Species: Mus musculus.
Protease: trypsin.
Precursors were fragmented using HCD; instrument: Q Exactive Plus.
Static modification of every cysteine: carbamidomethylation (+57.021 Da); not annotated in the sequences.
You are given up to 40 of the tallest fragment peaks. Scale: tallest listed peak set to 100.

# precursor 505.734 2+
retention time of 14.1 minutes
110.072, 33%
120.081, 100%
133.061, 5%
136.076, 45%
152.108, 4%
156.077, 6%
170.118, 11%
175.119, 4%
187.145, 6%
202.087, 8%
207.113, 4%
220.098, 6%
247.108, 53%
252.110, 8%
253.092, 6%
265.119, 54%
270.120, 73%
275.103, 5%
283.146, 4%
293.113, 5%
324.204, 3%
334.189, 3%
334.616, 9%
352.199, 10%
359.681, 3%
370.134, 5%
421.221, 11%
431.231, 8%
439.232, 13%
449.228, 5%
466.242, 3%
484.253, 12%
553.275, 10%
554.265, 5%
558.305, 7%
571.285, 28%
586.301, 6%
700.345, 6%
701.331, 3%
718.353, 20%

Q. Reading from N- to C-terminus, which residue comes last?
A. The residue is asparagine (N).

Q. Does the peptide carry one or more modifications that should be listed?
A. Yes, the peptide bears hydroxyisobutyrylation on K5.

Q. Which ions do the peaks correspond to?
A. 133.061 y1 +N; 270.120 y2 +H; 484.253 y3 +K[hydroxyisobutyryl]; 571.285 y4 +S; 718.353 y5 +F; 359.681 y5++; 293.113 b2 +EY; 252.110 y2-H2O; 253.092 y2-NH3; 466.242 y3-H2O; 553.275 y4-H2O; 700.345 y5-H2O; 701.331 y5-NH3; 275.103 b2-H2O; 265.119 a2; 324.204 internal-K[hydroxyisobutyryl]H-CO; 352.199 internal-K[hydroxyisobutyryl]H; 421.221 internal-SK[hydroxyisobutyryl]H-H2O; 439.232 internal-SK[hydroxyisobutyryl]H; 586.301 internal-FSK[hydroxyisobutyryl]H; 110.072 imm H; 120.081 imm F; 136.076 imm Y

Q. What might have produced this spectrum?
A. EYFSK[hydroxyisobutyryl]HN
Probability correct: 0.90
Could also be: n/a

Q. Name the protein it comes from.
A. Peroxiredoxin-2 (Prdx2, Q61171), residues 192 to 198.